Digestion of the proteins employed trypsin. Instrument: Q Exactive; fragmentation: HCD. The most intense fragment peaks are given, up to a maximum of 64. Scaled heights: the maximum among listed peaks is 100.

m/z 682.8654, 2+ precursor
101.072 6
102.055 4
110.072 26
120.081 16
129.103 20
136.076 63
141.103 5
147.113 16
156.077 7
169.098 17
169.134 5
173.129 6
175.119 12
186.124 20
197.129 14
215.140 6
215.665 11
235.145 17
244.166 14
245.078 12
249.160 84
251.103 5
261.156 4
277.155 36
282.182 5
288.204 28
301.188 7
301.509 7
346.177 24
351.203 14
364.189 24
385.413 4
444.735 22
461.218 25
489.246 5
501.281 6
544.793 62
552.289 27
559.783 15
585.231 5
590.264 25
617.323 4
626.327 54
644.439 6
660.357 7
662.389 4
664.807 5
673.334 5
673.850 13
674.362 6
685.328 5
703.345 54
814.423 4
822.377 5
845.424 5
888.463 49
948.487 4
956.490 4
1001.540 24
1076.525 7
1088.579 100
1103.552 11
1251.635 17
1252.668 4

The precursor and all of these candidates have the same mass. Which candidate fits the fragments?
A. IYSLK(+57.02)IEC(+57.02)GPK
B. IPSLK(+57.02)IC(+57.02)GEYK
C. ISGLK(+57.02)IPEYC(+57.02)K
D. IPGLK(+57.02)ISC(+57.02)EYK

Candidate A.

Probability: 90%
Annotation: 147.113 [y1], 244.166 [y2], 301.188 [y3], 461.218 [y4], 590.264 [y5], 703.345 [y6], 888.463 [y7], 444.735 [y7²⁺], 1001.540 [y8], 501.281 [y8²⁺], 1088.579 [y9], 544.793 [y9²⁺], 1251.635 [y10], 626.327 [y10²⁺], 277.155 [b2], 364.189 [b3], 662.389 [b5], 129.103 [y1-H2O], 685.328 [y6-H2O], 617.323 [y10-H2O²⁺], 346.177 [b3-H2O], 1103.552 [b9-H2O], 552.289 [b9-H2O²⁺], 249.160 [a2], 674.362 [precursor-NH3²⁺], 251.103 [internal YS], 102.055 [imm(E)], 136.076 [imm(Y)]